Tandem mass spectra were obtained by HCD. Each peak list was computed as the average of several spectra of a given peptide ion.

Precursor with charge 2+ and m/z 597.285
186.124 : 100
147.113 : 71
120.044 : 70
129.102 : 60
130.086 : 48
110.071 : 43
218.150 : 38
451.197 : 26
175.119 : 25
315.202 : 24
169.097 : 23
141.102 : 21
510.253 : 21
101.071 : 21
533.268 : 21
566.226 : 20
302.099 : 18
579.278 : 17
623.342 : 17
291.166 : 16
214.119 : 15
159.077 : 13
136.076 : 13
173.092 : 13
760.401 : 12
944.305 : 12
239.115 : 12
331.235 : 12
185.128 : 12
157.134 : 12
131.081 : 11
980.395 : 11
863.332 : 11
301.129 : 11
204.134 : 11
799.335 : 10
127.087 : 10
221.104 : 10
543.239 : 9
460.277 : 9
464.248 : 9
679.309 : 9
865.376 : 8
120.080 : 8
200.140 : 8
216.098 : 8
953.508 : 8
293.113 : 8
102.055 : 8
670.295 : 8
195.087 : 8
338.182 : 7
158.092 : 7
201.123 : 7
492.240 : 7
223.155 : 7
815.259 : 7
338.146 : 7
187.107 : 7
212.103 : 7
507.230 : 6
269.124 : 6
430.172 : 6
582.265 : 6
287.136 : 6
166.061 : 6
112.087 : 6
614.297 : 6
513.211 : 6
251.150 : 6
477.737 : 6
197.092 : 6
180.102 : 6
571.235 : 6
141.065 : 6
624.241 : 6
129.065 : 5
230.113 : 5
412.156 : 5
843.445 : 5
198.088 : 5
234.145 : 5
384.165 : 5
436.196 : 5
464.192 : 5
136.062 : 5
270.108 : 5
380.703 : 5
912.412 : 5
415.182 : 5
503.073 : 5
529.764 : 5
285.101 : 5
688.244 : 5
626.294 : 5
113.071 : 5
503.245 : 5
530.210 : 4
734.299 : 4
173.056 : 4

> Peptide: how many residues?
Residue count: 10.

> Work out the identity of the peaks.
{"y1 +K": 147.11, "y2 +A": 218.15, "y3 +L": 331.24, "y4 +E": 460.28, "y5 +Y": 623.34, "y6 +H": 760.40, "y6++": 380.70, "b2 +AS": 159.08, "b3 +Q": 287.14, "b5 +M[Oxidation]H": 571.24, "b6 +Y": 734.30, "b7 +E": 863.33, "y1-H2O": 129.10, "y1-NH3": 130.09, "y2-H2O": 200.14, "y2-NH3": 201.12, "y7-CH4SO": 843.45, "b2-H2O": 141.07, "b3-H2O": 269.12, "b3-NH3": 270.11, "b5-CH4SO": 507.23, "b6-CH4SO": 670.30, "b7-CH4SO": 799.34, "b8-CH4SO": 912.41, "a2": 131.08, "a5": 543.24, "internal HYE-H2O": 412.16, "internal HYE": 430.17, "imm(Q)": 101.07, "imm(E)": 102.06, "imm(H)": 110.07, "imm(Y)": 136.08}

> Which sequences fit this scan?
ASQM[Oxidation]HYELAK - firm, 99%

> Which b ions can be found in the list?
b2, b3, b5, b6 and b7.

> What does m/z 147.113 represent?
m/z 147.113 is labelled y1, which refers to the last residue (K), charge 1+.